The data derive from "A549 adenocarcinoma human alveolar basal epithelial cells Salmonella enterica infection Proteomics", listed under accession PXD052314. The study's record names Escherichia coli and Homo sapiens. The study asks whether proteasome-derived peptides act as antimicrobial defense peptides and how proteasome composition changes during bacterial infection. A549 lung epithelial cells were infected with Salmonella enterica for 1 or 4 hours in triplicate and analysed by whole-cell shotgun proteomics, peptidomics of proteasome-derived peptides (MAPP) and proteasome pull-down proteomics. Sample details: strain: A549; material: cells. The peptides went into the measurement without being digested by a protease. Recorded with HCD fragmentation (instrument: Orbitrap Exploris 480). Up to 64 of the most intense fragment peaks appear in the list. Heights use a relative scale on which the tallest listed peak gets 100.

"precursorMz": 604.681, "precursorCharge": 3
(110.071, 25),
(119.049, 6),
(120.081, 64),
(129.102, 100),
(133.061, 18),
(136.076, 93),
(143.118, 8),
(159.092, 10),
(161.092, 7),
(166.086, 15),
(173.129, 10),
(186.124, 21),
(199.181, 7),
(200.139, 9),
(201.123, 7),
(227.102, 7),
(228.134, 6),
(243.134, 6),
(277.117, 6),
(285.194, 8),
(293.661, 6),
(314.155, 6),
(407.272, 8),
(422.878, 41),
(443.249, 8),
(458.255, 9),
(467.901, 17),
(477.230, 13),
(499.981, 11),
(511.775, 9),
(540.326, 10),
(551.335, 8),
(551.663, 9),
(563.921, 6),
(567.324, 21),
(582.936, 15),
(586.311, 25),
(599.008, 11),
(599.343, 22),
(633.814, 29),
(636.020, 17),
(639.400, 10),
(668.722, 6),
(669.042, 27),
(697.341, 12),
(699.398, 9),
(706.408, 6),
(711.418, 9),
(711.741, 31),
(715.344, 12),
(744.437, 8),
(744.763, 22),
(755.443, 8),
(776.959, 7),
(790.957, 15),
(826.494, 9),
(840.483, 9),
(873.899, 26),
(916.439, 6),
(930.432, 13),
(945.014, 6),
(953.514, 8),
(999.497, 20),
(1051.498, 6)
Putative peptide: RFPGQLNADLRKLAVN (prob. 99%)
Formula: C80H134N26O22
Calculated mass: 1811.0166 Da
Backbone bonds with an ion: 8 of 15
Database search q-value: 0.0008
Annotated peaks:
- y1, 133.061
- y7++, 407.272
- y13++, 706.408
- b4, 458.255
- b5, 586.311
- b5++, 293.661
- b6, 699.398
- b9, 999.497
- b13++, 755.443
- b14++, 790.957
- b15++, 840.483
- precursor-NH3+++, 599.008
- immonium F, 120.081
- precursor-NH3+++ iso1, 599.343